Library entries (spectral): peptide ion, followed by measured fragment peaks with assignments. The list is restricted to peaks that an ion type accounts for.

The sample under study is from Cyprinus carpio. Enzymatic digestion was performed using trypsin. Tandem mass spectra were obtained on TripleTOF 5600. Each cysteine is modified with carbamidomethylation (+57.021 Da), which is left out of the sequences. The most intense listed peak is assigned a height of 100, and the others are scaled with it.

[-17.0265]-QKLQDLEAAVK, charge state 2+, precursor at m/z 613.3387
	102.054 (rel. 41) [immonium E]
	147.111 (rel. 32) [y1]
	240.133 (rel. 82) [b2]
	246.186 (rel. 32) [y2]
	353.220 (rel. 56) [b3]
	388.258 (rel. 50) [y4]
	517.292 (rel. 49) [y5]
	630.384 (rel. 40) [y6]
	745.418 (rel. 100) [y7]
	856.446 (rel. 44) [y8-NH3]
	873.466 (rel. 72) [y8]
	909.460 (rel. 33) [b8]
	986.550 (rel. 74) [y9]
Probability correct: 90%

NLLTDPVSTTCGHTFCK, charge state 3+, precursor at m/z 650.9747
	120.080 (rel. 31) [immonium F]
	129.103 (rel. 18) [y1-H2O]
	200.139 (rel. 92) [a2]
	307.144 (rel. 37) [y2]
	312.158 (rel. 25) [DPV internal]
	454.215 (rel. 32) [y3]
	555.258 (rel. 30) [y4]
	637.307 (rel. 19) [b6-NH3]
	692.308 (rel. 30) [y5]
	697.817 (rel. 49) [y12++]
	749.341 (rel. 55) [y6]
	909.364 (rel. 56) [y7]
	1010.422 (rel. 46) [y8]
	1111.471 (rel. 49) [y9]
	1198.511 (rel. 100) [y10]
Probability correct: 99%